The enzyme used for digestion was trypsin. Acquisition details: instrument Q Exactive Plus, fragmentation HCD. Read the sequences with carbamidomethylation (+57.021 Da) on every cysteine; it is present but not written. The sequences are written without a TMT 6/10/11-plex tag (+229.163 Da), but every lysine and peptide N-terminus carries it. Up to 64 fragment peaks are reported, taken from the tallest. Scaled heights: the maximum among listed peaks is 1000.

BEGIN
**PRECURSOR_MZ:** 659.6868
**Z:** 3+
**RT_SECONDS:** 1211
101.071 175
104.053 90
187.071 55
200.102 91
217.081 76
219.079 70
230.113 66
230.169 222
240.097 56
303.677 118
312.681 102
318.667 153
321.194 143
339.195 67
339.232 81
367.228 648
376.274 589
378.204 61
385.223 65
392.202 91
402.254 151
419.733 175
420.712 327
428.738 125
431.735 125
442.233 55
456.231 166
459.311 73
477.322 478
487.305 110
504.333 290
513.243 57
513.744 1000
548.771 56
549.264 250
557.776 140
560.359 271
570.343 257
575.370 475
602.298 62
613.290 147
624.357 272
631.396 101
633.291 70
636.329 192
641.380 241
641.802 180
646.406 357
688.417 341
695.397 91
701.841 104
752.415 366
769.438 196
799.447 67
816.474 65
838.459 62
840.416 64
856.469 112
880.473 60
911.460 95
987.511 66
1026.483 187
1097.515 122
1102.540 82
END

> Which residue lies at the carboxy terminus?
Lysine [K].

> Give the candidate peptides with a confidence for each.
{"TAPAAQSMDTQAAQK": "firm"}

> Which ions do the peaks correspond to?
- y1, 376.274
- y3, 575.370
- b6-NH3, 752.415
- y4, 646.406
- y2, 504.333
- b4, 570.343
- b5, 641.380
- tag ion, 230.169
- b6, 769.438
- imm(Q), 101.071
- b2, 402.254
- b7, 856.469
- y2-NH3, 487.305
- imm(M), 104.053
- b9, 1102.540
- b8, 987.511
- b7-H2O, 838.459

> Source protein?
Leucine-binding protein domain-containing protein (DQK91_20595, A0A6P1ZBK3), residues 532 to 546.

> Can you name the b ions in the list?
b2, b4, b5, b6, b7, b8 and b9.